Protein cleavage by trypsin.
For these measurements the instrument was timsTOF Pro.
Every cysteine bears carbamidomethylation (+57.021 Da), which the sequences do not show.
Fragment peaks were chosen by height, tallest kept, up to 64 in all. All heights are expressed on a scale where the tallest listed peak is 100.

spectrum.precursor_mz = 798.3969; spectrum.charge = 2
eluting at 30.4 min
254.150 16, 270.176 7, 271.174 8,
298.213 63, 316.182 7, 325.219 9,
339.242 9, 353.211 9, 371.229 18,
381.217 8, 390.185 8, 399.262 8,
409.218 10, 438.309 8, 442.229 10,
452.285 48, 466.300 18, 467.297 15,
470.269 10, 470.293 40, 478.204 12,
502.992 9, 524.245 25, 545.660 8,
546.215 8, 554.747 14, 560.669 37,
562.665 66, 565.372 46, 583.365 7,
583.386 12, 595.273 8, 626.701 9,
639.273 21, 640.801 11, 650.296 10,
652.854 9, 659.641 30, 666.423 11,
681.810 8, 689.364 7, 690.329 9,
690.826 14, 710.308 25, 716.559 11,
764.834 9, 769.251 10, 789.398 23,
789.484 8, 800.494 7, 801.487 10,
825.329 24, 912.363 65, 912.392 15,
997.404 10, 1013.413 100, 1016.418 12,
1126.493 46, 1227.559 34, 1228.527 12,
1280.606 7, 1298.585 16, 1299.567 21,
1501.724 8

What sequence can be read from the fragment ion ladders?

Precursor at m/z 798.3969 and 2+, hence neutral mass 1594.779 Da.

y-ion series, C-terminus onward, starting at 19.018 (water plus a proton):
y 409.218: +390.200 = a gap (residues unknown)
y 524.245: +115.027 = D
y 639.273: +115.028 = D
y 710.308: +71.035 = A
y 825.329: +115.021 = D
y 912.363: +87.034 = S
y 1013.413: +101.050 = T
y 1126.493: +113.080 = L/I
y 1227.559: +101.066 = T
y 1298.585: +71.026 = A
Interval from the last y ion to the full peptide (MH+): 297.20 = a gap (residues unknown)

b fragments, read from the N-terminus, starting with one proton (1.007):
b 298.213: +297.206 = a gap (residues unknown)
b 470.293: +172.080 = perhaps A + T (order unknown)
b 583.386: +113.093 = L/I

The steps fix {297.206}ATLTSDADD{390.200}, where a mass stands for residues that they leave open. L stands for leucine or isoleucine, which have the same mass.

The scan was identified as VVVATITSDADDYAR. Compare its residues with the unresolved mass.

The gap of 297.206 is VVV, calculated 297.205.
The gap of 390.200 is YAR, calculated 390.202.
Whole peptide: calculated 1594.784 Da, measured 1594.779.

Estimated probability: 0.99
Peak labels: [(1013.413, "y9"), (912.363, "y8"), (298.213, "b3"), (452.285, "b5-H2O"), (1126.493, "y10"), (565.372, "b6-H2O"), (470.293, "b5"), (1227.559, "y11"), (524.245, "y4"), (710.308, "y6"), (825.329, "y7"), (789.398, "parent-H2O++"), (639.273, "y5"), (371.229, "VVAT internal"), (1298.585, "y12"), (554.747, "y10-H2O++"), (690.826, "y13-NH3++"), (583.386, "b6"), (640.801, "y12-H2O++"), (666.423, "b7-H2O"), (409.218, "y3"), (690.329, "y13-H2O++")]